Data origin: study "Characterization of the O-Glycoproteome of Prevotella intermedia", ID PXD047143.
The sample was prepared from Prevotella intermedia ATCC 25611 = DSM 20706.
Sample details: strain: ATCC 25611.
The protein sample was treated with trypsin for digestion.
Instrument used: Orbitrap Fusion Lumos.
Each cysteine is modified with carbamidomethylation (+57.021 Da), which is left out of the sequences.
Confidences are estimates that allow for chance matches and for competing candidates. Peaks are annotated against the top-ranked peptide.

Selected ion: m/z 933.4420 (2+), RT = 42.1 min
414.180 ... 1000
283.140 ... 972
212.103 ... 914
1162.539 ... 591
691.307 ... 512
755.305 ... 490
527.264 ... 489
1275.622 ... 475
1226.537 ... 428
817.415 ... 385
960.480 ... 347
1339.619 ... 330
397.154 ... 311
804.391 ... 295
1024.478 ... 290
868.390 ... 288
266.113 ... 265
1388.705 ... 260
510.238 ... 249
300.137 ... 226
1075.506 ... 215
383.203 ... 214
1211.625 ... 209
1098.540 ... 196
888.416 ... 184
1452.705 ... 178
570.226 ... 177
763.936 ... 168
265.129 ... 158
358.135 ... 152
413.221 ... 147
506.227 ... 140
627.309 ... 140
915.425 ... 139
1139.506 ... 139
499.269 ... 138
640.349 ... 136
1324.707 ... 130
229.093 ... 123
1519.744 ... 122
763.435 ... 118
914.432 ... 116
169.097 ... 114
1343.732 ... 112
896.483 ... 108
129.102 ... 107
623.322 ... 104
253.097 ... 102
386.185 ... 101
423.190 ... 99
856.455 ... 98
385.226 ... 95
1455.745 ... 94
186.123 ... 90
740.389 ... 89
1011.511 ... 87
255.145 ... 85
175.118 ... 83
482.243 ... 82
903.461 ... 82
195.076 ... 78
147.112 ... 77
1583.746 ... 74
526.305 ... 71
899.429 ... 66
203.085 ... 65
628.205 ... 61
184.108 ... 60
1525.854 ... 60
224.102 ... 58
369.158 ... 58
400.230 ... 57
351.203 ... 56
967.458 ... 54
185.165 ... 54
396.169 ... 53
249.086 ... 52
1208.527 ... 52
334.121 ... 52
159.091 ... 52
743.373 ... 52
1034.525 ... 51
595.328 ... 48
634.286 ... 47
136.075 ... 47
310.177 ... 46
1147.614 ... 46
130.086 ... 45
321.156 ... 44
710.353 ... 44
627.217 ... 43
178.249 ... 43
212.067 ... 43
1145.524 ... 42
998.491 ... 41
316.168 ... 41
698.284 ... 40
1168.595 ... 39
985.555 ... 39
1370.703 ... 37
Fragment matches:
m/z 147.112: y1 +K
m/z 423.190: y3 +M[Oxidation]E
m/z 570.226: y4 +M[Oxidation]
m/z 698.284: y5 +Q
m/z 755.305: y6 +G
m/z 868.390: y7 +I
m/z 967.458: y8 +V
m/z 1024.478: y9 +G
m/z 1139.506: y10 +D
m/z 1226.537: y11 +S
m/z 1339.619: y12 +L
m/z 1452.705: y13 +I
m/z 1583.746: y14 +M
m/z 212.103: b2 +NP
m/z 283.140: b3 +A
m/z 414.180: b4 +M
m/z 527.264: b5 +I
m/z 640.349: b6 +L
m/z 899.429: b9 +SDG
m/z 998.491: b10 +V
m/z 1168.595: b12 +IG
m/z 129.102: y1-H2O
m/z 130.086: y1-NH3
m/z 506.227: y4-CH4SO
m/z 634.286: y5-CH4SO
m/z 691.307: y6-CH4SO
m/z 804.391: y7-CH4SO
m/z 903.461: y8-CH4SO
m/z 960.480: y9-CH4SO
m/z 1075.506: y10-CH4SO
m/z 1162.539: y11-CH4SO
m/z 1208.527: y11-H2O
m/z 1275.622: y12-CH4SO
m/z 1388.705: y13-CH4SO
m/z 1519.744: y14-CH4SO
m/z 195.076: b2-NH3
m/z 265.129: b3-H2O
m/z 266.113: b3-NH3
m/z 396.169: b4-H2O
m/z 397.154: b4-NH3
m/z 510.238: b5-NH3
m/z 623.322: b6-NH3
m/z 710.353: b7-NH3
m/z 184.108: a2
m/z 255.145: a3
m/z 386.185: a4
m/z 499.269: a5
m/z 169.097: internal-PA
m/z 203.085: internal-AM
m/z 300.137: internal-PAM
m/z 316.168: internal-AMI
m/z 413.221: internal-PAMI
m/z 526.305: internal-PAMIL
Top candidate: NPAMILSDGVIGQM[Oxidation]M[Oxidation]EK
Chance of being right: 99%
Also possible: none
Modified residues: oxidation on M14 and oxidation on M15; Monoisotopic mass: 1864.8733 Da; Precursor mass error: -2.1 ppm; Intensity explained: 73%; Neutral mass: 1864.869 Da
Probable co-eluting peptide: NNEYPVITISAANAQMK (2+, m/z 932.47): b2 229.093, b3 358.135, y10 1034.525, y11 1147.614, y13 1343.732